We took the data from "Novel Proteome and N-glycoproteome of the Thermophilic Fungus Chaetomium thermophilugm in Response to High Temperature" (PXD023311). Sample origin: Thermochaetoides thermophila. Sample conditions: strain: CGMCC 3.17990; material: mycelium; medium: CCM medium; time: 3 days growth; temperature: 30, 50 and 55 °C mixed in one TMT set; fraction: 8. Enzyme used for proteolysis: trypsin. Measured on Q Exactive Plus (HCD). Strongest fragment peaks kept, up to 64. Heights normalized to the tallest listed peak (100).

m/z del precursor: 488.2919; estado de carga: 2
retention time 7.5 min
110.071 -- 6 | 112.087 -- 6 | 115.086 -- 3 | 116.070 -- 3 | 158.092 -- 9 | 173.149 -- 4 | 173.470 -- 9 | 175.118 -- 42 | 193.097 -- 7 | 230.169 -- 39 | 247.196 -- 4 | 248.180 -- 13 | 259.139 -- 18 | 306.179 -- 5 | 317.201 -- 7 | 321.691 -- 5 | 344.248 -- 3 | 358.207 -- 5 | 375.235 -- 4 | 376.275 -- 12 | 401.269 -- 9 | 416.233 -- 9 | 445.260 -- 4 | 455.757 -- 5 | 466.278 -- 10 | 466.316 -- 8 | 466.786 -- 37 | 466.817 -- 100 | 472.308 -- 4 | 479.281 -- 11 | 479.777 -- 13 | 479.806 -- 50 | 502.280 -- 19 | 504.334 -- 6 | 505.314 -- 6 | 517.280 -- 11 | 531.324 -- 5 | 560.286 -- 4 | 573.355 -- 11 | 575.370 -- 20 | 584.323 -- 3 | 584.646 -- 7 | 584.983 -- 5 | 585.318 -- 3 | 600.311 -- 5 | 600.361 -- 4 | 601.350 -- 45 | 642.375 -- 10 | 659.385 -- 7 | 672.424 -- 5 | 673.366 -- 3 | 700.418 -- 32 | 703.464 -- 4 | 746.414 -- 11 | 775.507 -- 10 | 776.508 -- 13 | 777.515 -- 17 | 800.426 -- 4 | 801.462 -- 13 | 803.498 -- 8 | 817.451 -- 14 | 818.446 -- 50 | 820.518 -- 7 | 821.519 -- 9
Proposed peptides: {"[TMT6plex]-SQGVVTR": "almost certain"}
Elemental formula: C38[13C]4H75N12[15N]O13 | Calculated monoisotopic mass: 974.5712 Da | Precursor error: -2.0 ppm | Explained intensity: 36% | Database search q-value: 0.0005 | Residues the ladder does not order: none
Peak identities: 175.118 (y1), 375.235 (y3), 531.324 (y5), 659.385 (y6), 317.201 (b1), 445.260 (b2), 502.280 (b3), 601.350 (b4), 700.418 (b5), 801.462 (b6), 158.092 (y1-NH3), 259.139 (y2-NH3), 358.207 (y3-NH3), 584.323 (b4-NH3), 573.355 (a4), 672.424 (a5), 479.281 (prec-H2O 2+), 479.777 (prec-NH3 2+), 112.087 (immonium R-NH3), 230.169 (cleaved tag)